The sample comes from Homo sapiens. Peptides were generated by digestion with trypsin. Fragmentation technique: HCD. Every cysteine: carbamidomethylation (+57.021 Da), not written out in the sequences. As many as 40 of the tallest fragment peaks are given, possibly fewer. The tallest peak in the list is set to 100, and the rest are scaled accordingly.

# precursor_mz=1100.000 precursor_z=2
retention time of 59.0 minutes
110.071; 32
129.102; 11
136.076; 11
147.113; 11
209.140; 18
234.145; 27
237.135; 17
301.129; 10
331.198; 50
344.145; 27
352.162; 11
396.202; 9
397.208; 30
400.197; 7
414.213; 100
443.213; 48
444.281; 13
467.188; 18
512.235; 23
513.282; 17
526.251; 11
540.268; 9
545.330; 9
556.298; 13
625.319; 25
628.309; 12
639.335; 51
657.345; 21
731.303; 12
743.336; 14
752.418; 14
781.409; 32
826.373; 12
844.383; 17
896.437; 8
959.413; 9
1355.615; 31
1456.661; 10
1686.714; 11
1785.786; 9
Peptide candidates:
1. IYHVDDTPSGSMDGVLDYSK (0.99)
Theoretical neutral mass: 2197.9838 Da
Share of listed intensity explained: 65%
Source protein: WD repeat-containing protein 35 (WDR35, Q9P2L0)
Organism: Homo sapiens
Order not fixed by the main ion series: I1-H3, P8-M12, G14-V15
Peak annotations:
  110.071 imm. H
  129.102 y1-H2O
  136.076 imm. Y
  147.113 y1
  209.140 int. HV-CO
  234.145 y2
  237.135 int. HV
  301.129 int. YH
  352.162 int. HVD
  396.202 b3-H2O
  397.208 y3
  400.197 int. YHV
  414.213 b3
  467.188 int. HVDD
  512.235 y4
  513.282 b4
  625.319 y5
  628.309 b5
  743.336 b6
  781.409 y7
  826.373 b7-H2O
  844.383 b7
  896.437 y8
  1355.615 y13
  1456.661 y14
  1686.714 y16
  1785.786 y17